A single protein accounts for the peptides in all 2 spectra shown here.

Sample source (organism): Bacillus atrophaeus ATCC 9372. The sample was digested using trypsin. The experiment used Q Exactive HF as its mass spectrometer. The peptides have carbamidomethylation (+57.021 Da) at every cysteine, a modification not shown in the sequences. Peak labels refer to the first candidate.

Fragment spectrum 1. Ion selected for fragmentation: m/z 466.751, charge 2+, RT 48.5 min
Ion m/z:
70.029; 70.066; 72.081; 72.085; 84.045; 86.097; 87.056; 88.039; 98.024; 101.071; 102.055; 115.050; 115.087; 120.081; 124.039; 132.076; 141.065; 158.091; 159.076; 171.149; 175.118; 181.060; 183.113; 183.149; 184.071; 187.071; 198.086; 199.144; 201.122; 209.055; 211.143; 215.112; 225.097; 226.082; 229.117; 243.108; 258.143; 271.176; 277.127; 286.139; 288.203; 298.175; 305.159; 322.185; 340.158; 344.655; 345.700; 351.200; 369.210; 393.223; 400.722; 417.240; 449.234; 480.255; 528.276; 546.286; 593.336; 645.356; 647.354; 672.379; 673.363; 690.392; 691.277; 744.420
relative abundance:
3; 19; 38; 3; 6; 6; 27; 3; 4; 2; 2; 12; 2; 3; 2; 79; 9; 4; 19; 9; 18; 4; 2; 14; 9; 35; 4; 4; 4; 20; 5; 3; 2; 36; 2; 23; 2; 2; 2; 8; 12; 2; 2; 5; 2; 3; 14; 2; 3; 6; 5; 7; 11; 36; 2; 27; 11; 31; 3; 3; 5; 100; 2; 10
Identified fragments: 690.392: y6+, 226.082: b2-NH3+, 480.255: y4+, 87.056: a1+, 243.108: b2+, 159.076: int. SA, 70.066: immonium P, 175.118: y1+, 183.149: int. PI-CO, 345.700: y6++, 593.336: y5+, 141.065: int. SA-H2O, 86.097: immonium L/I, 84.045: immonium Q-NH3, 393.223: y3+, 211.143: int. PI, 400.722: y7-H2O++, 673.363: y6-NH3+, 322.185: y2+, 201.122: int. IS, 158.091: y1-NH3+, 215.112: a2+, 120.081: immonium F, 672.379: y6-H2O+, 369.210: int. PISA, 305.159: y2-NH3+, 298.175: int. PIS, 225.097: b2-H2O+, 183.113: int. IS-H2O, 101.071: immonium Q, 340.158: b3+
Ranked matches: {"NQPISAFR": "99%"}
Likely interfering peptide: GEVVEELR [z=2] - 187.071: b2+, 286.139: b3+, 288.203: y2+, 546.286: y4+, 645.356: y5+, 744.420: y6+

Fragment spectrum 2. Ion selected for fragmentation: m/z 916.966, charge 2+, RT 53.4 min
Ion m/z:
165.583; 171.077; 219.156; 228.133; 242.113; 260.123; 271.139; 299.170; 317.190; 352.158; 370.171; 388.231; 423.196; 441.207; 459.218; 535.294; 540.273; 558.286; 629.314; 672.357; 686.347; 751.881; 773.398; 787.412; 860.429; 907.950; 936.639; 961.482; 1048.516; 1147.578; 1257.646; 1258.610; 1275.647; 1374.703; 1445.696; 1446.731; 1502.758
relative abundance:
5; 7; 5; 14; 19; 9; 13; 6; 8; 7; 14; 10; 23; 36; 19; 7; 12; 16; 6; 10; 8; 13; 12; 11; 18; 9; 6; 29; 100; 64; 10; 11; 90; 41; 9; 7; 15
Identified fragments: 1048.516: y10+, 1275.647: y12+, 1147.578: y11+, 1374.703: y13+, 441.207: b6-H2O+, 961.482: y9+, 242.113: b3-H2O+, 459.218: b6+, 860.429: y8+, 558.286: b7+, 1502.758: y15+, 228.133: int. VQ, 370.171: b5-H2O+, 271.139: int. AAGA, 751.881: y15++, 540.273: b7-H2O+, 773.398: y7+, 787.412: y16++, 1258.610: y12-NH3+, 672.357: y6+, 1257.646: y12-H2O+, 388.231: y4+, 260.123: b3+, 1445.696: b15+, 907.950: precursor-H2O++, 686.347: b8+, 317.190: y3+, 535.294: y5+, 171.077: b2-H2O+, 629.314: y12-H2O++, 299.170: int. AVQ
Ranked matches: {"STAAGAVQVSTSTHFAAAR": "99%"}

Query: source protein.
C1q domain-containing protein (BATR1942_15130, A0ABM5M1M3).

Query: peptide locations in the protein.
NQPISAFR (45-52), STAAGAVQVSTSTHFAAAR (161-179).

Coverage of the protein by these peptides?
They cover 27 of 185 residues (15%).